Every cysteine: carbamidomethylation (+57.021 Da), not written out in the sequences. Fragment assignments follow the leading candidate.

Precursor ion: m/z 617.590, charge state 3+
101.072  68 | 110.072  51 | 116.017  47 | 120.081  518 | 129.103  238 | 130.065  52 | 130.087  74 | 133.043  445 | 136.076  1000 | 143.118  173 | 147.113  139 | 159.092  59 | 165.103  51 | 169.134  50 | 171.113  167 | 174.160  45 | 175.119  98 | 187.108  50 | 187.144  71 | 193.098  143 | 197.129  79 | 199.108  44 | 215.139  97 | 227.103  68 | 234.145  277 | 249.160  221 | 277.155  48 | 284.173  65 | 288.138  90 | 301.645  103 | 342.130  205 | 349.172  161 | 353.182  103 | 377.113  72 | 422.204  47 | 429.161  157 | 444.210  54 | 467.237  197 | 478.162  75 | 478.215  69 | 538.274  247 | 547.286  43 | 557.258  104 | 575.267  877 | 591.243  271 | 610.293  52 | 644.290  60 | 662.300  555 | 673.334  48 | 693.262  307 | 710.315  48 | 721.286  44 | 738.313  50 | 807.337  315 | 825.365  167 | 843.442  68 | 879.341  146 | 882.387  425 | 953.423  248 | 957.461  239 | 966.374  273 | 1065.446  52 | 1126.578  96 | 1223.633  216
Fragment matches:
120.081 imm F
129.103 y1-18
130.087 y1-17
133.043 imm C(cam)
136.076 imm Y
147.113 y1
187.144 a2
197.129 b2-18
199.108 int PE-28
215.139 b2
227.103 int PE
234.145 y2
288.138 y5^2
342.130 int PED
349.172 y3
377.113 int DNM[+15.9949]
429.161 int SPED
444.210 b4
478.162 int TDNM[+15.9949]
478.215 y4
557.258 y5-18
575.267 y5
591.243 b5
644.290 y6-18
662.300 y6
710.315 a6
721.286 b6-17
738.313 b6
825.365 y7
882.387 y8
953.423 y9
Match: ITDNM[+15.9949]FCAGYSPEDSK [0.99]
Modified residues: oxidation on M5
Molecular formula: C77H115N19O30S2
Monoisotopic mass: 1849.7499 Da
Explained intensity: 63%
Bonds covered: 13 of 15
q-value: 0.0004
Measured neutral mass: 1849.748 Da
Order not shown by the fragments: I1-T2, D3-N4

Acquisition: Taxonomy: Xenopus laevis. Conditions of this sample: material: calvaria bone (frontoparietal); time: stage NF60 (metamorphic tadpole). The sample was digested using trypsin. The peptides were measured on Q Exactive HF-X. The software merged each recognised isotope cluster into one peak at charge 1.